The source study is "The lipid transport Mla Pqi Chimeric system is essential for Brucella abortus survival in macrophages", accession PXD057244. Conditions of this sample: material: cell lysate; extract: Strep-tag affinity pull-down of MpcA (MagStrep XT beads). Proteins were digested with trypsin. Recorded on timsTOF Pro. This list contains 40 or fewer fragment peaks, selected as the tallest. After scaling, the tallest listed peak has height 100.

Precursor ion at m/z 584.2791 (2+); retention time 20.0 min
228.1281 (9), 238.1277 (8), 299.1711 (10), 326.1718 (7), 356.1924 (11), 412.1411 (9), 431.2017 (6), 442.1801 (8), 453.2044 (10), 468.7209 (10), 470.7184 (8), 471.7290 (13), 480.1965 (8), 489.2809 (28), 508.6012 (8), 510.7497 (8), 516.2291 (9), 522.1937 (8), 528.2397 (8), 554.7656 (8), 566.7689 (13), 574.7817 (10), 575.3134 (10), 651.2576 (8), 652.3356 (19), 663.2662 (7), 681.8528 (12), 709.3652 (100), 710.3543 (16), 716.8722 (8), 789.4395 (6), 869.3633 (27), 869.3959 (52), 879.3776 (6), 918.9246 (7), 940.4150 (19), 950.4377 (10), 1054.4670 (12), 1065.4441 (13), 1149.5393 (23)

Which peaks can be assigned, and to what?
709.37 (y7), 869.40 (y8), 489.28 (y5), 652.34 (y6), 940.42 (y9), 1054.47 (y10), 299.17 (b3), 516.23 (b5), 470.72 (y9^2), 442.18 (b4-17)

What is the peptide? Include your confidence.
  LNAC(cam)GYSVGAR (strong)

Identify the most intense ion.
The ion at m/z 709.3652 is y7, corresponding to the last 7 residues (GYSVGAR), charge 1+.